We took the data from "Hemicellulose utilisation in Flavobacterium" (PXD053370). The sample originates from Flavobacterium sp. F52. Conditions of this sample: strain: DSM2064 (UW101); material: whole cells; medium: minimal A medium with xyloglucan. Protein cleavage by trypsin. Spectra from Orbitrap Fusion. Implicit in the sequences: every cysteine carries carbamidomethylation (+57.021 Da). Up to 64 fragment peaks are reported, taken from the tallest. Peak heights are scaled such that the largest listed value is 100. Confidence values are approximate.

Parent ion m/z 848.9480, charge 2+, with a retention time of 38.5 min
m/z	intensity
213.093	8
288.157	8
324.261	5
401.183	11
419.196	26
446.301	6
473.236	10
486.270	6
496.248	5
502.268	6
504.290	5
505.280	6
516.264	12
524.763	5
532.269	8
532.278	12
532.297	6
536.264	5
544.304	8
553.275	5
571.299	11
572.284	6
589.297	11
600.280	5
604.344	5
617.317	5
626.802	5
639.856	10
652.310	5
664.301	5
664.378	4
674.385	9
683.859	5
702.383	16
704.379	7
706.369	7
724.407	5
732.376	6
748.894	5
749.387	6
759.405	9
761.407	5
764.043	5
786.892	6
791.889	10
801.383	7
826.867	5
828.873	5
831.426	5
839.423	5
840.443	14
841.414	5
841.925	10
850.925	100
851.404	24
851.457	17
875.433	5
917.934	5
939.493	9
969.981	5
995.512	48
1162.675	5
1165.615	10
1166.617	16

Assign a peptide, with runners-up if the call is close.
SLSMLGIGSQNYTVVK [confident]

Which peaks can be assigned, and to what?
446.301 -> y4, 851.457 -> y7, 995.512 -> y9, 1165.615 -> y11, 639.856 -> y12²⁺, 748.894 -> y14²⁺, 288.157 -> b3, 419.196 -> b4, 532.278 -> b5, 589.297 -> b6, 702.383 -> b7, 759.405 -> b8, 706.369 -> y6-NH3, 401.183 -> b4-H2O, 571.299 -> b6-H2O, 674.385 -> a7, 840.443 -> parent-NH3²⁺

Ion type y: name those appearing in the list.
y4, y7, y9, y11, y12 and y14.